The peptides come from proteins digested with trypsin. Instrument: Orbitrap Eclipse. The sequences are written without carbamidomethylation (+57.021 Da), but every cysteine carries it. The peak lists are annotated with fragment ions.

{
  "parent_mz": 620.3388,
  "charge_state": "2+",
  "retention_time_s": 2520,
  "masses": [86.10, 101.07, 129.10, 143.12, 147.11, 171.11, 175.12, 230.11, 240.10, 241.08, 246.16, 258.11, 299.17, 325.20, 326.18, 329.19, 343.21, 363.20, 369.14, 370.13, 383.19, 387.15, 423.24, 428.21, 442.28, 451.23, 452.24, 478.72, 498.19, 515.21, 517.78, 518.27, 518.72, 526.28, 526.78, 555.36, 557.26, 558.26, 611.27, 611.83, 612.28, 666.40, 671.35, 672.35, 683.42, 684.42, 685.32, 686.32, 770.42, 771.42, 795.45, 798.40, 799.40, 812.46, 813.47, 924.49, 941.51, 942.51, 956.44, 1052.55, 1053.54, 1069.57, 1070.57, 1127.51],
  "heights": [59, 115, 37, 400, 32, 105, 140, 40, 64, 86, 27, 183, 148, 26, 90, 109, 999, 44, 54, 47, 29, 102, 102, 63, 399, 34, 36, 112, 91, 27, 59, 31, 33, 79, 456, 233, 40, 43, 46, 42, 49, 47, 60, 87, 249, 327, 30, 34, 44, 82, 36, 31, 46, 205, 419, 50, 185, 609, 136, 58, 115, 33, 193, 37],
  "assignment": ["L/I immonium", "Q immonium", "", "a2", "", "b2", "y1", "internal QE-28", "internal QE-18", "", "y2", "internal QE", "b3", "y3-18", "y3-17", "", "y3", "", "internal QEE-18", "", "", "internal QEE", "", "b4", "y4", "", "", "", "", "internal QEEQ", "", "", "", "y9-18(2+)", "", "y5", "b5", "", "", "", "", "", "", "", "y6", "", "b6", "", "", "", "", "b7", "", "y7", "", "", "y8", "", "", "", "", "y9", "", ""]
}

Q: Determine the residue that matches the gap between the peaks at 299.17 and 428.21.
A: With a residue mass of 129.04, glutamate (E) matches the gap of 129.04.

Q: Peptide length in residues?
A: Number of residues: 11.

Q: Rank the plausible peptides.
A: GIQEEQIVPAR
ID confidence: 99%